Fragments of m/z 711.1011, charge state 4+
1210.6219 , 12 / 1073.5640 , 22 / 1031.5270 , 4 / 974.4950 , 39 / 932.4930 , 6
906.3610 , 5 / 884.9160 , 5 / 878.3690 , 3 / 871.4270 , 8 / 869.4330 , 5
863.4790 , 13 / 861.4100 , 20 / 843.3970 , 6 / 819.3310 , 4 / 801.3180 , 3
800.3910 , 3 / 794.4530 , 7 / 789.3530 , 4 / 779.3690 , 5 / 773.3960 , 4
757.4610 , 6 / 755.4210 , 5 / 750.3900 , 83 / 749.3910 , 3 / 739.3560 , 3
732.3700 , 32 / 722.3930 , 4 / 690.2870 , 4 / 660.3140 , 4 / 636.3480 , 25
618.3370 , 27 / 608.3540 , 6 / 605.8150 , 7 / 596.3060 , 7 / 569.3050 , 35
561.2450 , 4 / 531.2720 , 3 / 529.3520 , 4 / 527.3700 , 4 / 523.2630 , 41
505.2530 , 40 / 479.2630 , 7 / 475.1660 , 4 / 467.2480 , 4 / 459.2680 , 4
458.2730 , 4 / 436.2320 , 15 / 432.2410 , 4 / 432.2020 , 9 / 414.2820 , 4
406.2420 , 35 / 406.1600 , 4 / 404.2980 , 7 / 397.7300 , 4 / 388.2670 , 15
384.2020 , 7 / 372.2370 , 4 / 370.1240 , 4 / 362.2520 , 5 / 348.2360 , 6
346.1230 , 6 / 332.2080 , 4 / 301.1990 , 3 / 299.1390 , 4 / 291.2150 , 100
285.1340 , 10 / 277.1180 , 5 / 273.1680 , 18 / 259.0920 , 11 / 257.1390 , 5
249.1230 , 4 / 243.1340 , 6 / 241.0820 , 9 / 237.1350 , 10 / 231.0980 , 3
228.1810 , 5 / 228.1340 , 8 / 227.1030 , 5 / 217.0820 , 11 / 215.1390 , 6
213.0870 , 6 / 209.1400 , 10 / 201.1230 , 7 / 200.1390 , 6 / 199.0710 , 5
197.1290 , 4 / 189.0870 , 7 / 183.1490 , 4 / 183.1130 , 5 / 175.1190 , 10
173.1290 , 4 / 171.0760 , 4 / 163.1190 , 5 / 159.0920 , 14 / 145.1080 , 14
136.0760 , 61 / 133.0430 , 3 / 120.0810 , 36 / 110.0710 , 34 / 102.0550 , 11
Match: [iTRAQ4plex]-QYSINLSEEEFFHVLEYYDK[iTRAQ4plex] [99%]
Modifications: an iTRAQ 4-plex tag on the N-terminus and an iTRAQ 4-plex tag on K20
Elemental formula: C127[13C]6H189N27[15N]2O40
Calculated monoisotopic mass: 2840.3789 Da
Explained intensity: 80%
Bonds covered: 14 of 19
Protein match: EF-hand calcium-binding domain-containing protein 6 (Efcab6, Q6P1E8)
Position in protein: 1480-1499
Protein's organism: Mus musculus
Neutral mass: 2840.375 Da
Peak labels: 102.0550 [imm(E)]; 110.0710 [imm(H)]; 120.0810 [imm(F)]; 136.0760 [imm(Y)]; 145.1080 [whole tag]; 173.1290 [internal-SI-CO]; 183.1130 [internal-SI-H2O]; 189.0870 [internal-SE-CO]; 199.0710 [internal-SE-H2O]; 200.1390 [internal-IN-CO]; 201.1230 [internal-SI]; 209.1400 [internal-HV-CO]; 215.1390 [internal-LE-CO]; 217.0820 [internal-SE]; 228.1340 [internal-IN]; 231.0980 [internal-EE-CO]; 237.1350 [internal-HV]; 241.0820 [internal-EE-H2O]; 243.1340 [internal-LE]; 249.1230 [internal-EF-CO]; 257.1390 [internal-FH-CO]; 259.0920 [internal-EE]; 273.1680 [b1]; 277.1180 [internal-EF]; 285.1340 [internal-FH]; 291.2150 [y1]; 346.1230 [internal-SEE]; 384.2020 [internal-FHV]; 406.1600 [internal-EEF]; 406.2420 [y2]; 432.2020 [internal-FFH]; 436.2320 [b2]; 475.1660 [internal-SEEE]; 479.2630 [internal-HVLE]; 505.2530 [b3-H2O]; 523.2630 [b3]; 531.2720 [internal-FFHV]; 561.2450 [internal-EFFH]; 569.3050 [y3]; 605.8150 [y8++]; 608.3540 [a4]; 618.3370 [b4-H2O]; 636.3480 [b4]; 660.3140 [y14+++]; 722.3930 [a5]; 732.3700 [y4]; 750.3900 [b5]; 843.3970 [y5-H2O]; 861.4100 [y5]; 863.4790 [b6]; 884.9160 [b13++]; 932.4930 [b7-H2O]; 974.4950 [y6]; 1073.5640 [y7]; 1210.6219 [y8]

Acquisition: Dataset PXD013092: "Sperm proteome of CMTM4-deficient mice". Origin (species): Mus musculus. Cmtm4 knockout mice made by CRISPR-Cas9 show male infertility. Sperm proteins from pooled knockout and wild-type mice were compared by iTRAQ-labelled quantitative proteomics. Sample details: material: sperm; itraq mix: Cmtm4 knockout and wild type. The protein sample was treated with trypsin for digestion. Acquisition was done on Q Exactive.